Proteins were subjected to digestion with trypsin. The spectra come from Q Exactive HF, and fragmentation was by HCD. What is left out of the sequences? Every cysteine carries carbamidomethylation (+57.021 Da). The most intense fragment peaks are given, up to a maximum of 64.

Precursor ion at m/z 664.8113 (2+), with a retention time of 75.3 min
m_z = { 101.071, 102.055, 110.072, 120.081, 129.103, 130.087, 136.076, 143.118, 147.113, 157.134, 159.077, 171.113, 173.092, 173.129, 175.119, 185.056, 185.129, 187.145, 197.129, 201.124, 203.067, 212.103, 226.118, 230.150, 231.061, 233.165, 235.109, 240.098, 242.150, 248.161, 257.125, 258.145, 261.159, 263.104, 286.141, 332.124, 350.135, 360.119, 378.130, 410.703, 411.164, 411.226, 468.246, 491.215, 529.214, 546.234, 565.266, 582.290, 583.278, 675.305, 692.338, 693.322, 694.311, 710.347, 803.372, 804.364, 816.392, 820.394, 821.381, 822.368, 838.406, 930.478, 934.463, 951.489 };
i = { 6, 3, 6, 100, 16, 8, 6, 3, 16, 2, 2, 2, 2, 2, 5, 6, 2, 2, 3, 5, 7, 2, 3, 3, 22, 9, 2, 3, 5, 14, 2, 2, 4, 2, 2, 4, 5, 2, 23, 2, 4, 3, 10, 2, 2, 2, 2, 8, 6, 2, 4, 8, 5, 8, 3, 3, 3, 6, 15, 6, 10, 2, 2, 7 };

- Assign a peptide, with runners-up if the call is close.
  DDFLQQNGYTK, confident

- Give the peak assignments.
  120.081 -> imm. F, 378.130 -> b3, 231.061 -> b2, 147.113 -> y1, 129.103 -> y1-H2O, 821.381 -> y7-NH3, 248.161 -> y2, 838.406 -> y7, 468.246 -> y4, 233.165 -> int FL-CO, 582.290 -> y5, 710.347 -> y6, 693.322 -> y6-NH3, 130.087 -> y1-NH3, 951.489 -> y8, 203.067 -> a2, 136.076 -> imm. Y, 820.394 -> y7-H2O, 101.071 -> imm. Q, 350.135 -> a3, 242.150 -> int LQ, 261.159 -> int FL, 692.338 -> y6-H2O, 411.226 -> y3, 230.150 -> y2-H2O, 257.125 -> int QQ, 360.119 -> b3-H2O, 565.266 -> y5-NH3, 934.463 -> y8-NH3, 491.215 -> b4, 235.109 -> int DF-CO, 263.104 -> int DF, 410.703 -> y7-H2O++